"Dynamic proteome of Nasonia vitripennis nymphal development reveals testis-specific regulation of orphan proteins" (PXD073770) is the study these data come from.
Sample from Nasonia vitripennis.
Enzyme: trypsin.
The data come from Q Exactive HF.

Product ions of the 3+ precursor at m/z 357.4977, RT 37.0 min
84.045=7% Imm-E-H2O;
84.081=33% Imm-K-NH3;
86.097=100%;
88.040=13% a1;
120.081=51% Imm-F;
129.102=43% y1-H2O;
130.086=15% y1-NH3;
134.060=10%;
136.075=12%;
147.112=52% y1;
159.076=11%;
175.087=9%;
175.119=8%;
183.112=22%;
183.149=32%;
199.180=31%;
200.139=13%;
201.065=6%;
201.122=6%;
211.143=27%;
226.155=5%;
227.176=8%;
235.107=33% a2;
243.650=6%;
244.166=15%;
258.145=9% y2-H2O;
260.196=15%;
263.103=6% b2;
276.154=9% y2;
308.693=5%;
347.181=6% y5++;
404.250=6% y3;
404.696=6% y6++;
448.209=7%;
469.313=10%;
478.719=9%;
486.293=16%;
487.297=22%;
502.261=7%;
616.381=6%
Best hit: DFDAW[Dioxidation]KEK - 90%
Chemical formula: C48H67N11O17 | Precursor error: -0.3 ppm | Intensity explained: 41% | Bond coverage: 5 of 7 | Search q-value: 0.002 | Taxon: Nasonia vitripennis | Measured neutral mass: 1069.471 Da | Residues the ladder does not order: D1-F2, A4-W5